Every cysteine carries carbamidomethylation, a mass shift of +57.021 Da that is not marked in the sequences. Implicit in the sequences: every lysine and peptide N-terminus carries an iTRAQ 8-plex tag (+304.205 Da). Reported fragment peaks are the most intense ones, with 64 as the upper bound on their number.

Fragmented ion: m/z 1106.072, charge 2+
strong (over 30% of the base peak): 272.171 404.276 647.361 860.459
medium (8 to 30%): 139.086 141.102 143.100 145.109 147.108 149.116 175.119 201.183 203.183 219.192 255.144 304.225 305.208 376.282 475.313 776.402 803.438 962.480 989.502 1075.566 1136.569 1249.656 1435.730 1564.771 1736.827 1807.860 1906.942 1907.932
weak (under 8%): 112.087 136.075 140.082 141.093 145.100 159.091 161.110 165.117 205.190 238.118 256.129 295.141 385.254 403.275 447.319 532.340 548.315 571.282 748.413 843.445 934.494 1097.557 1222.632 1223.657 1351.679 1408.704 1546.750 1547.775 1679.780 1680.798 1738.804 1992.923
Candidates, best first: {"VAGDEWLFEGPGTYIPR": "99%"}
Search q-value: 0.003
Neutral mass: 2210.129 Da
Stretches of unproven order: P11-T13
Explained peaks:
175.119,y1
272.171,y2
385.254,y3
548.315,y4
803.438,y7
860.459,y8
989.502,y9
1136.569,y10
1249.656,y11
1435.730,y12
1564.771,y13
1679.780,y14
1736.827,y15
1807.860,y16
404.276,b1
475.313,b2
532.340,b3
647.361,b4
776.402,b5
962.480,b6
1075.566,b7
1222.632,b8
1351.679,b9
1408.704,b10
255.144,y2-NH3
843.445,y8-NH3
1546.750,y13-H2O
376.282,a1
447.319,a2
748.413,a5
934.494,a6
1097.557,precursor-NH3^2+
238.118,internal PGT-H2O
256.129,internal PGT
112.087,immonium R-NH3
136.075,immonium Y
159.091,immonium W
1680.798,y14 isotope

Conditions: Digestion enzyme: trypsin. The peptides were measured on Q Exactive.